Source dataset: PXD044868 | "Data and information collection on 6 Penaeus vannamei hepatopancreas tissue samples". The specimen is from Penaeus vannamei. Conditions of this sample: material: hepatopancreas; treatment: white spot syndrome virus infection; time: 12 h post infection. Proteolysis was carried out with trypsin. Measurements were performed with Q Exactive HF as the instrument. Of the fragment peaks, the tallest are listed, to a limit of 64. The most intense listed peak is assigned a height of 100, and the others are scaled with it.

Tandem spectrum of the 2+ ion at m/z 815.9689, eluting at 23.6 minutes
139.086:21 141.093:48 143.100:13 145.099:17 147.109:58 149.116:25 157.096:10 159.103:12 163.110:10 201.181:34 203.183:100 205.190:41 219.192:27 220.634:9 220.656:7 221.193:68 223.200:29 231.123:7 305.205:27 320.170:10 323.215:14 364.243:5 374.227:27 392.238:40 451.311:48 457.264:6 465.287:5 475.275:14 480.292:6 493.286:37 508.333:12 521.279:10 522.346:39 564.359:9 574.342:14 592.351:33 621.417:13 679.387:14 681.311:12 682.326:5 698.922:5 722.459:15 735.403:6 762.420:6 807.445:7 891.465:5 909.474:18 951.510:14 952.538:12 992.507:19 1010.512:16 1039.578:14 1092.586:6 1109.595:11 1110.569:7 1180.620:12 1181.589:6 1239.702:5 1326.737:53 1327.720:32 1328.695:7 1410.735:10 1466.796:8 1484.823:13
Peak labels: 451.311 (y1) | 522.346 (y2) | 621.417 (y3) | 722.459 (y4) | 952.538 (y6) | 1039.578 (y7) | 1239.702 (y9) | 392.238 (b1) | 493.286 (b2) | 592.351 (b3) | 679.387 (b4) | 909.474 (b6) | 1010.512 (b7) | 1109.595 (b8) | 1180.620 (b9) | 475.275 (b2-H2O) | 574.342 (b3-H2O) | 762.420 (b5-H2O) | 891.465 (b6-H2O) | 992.507 (b7-H2O) | 364.243 (a1) | 465.287 (a2) | 564.359 (a3) | 807.445 (precursor-NH3(2+))
Top candidate: [iTRAQ8plex]-STVSTETVAK[iTRAQ8plex]
Confidence in the match: near certain
Other possibilities: -
Molecular formula: C56[13C]14H123N17[15N]2O24; Share of listed intensity explained: 33%; Bond coverage: 8 of 9; Order not fixed by the main ion series: T5-E6